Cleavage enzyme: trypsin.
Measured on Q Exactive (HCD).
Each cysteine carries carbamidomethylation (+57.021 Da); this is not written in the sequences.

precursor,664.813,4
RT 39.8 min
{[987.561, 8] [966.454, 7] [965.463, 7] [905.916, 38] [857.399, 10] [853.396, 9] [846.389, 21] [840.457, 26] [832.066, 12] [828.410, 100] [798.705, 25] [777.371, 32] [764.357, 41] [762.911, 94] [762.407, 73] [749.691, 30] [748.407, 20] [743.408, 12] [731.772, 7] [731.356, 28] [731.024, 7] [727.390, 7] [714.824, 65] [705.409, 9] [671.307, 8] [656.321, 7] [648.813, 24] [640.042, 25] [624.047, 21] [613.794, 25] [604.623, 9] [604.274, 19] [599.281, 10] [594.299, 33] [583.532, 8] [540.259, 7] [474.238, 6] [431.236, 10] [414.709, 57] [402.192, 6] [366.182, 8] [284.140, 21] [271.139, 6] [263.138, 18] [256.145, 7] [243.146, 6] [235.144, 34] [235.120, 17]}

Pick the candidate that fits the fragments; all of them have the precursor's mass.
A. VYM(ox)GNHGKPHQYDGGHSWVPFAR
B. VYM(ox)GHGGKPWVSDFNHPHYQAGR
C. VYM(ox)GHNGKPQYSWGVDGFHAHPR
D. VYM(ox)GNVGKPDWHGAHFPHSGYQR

B fits best. The b and y ion matches total 4 for A, 18 for B, 3 for C and 3 for D.

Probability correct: 99%
Fragment ions: HP internal (235.120), a2 (235.144), GGK internal (243.146), PW-28 internal (256.145), b2 (263.138), PW internal (284.140), y6^2 (366.182), y7^2 (414.709), y4 (431.236), y9^2 (540.259), y5 (594.299), y21^4 (599.281), y10^2 (613.794), y22^4 (640.042), precursor-64^4 (648.813), y11^2 (671.307), y12^2 (714.824), y6 (731.356), y20^3 (749.691), y13^2 (764.357), y21^3 (798.705), y7 (828.410), b8 (846.389), y14^2 (857.399), y15^2 (905.916), y8 (965.463)